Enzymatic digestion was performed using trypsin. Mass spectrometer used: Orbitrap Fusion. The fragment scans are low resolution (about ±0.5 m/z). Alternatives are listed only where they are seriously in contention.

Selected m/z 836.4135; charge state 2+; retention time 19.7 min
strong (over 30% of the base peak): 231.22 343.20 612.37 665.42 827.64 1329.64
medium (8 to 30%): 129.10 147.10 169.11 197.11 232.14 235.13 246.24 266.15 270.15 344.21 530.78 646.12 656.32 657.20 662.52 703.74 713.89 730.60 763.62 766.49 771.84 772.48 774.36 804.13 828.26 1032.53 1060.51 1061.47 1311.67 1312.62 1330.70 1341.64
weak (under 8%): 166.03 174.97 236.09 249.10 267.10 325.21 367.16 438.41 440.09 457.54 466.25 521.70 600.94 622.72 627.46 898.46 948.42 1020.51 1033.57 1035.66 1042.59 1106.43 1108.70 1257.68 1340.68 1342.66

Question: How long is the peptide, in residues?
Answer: 15 residues in total.

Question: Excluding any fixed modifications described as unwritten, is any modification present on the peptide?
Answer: No, none to report.

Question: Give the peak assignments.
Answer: 147.10 (y1 +K), 246.24 (y2 +V), 343.20 (y3 +P), 612.37 (y6 +PGD), 898.46 (y9 +GTQ), 1035.66 (y10 +H), 646.12 (y12 2+ +RV), 771.84 (y14 2+ +HD), 267.10 (b2 +EH), 774.36 (b6), 1060.51 (b9 +GTQ), 530.78 (b9 2+), 1329.64 (b12 +PGD), 665.42 (b12 2+), 713.89 (b13 2+ +P), 129.10 (y1-H2O), 325.21 (y3-H2O), 249.10 (b2-H2O), 1042.59 (b9-H2O), 1311.67 (b12-H2O), 1032.53 (a9), 827.64 (precursor-H2O 2+), 1061.47 (b9 iso1), 1330.70 (b12 iso1)

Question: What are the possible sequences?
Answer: EHDRVHGTQPGDPVK
Probability: 0.99
Competing matches: none found

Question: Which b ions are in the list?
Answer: b2, b6, b9, b12 and b13.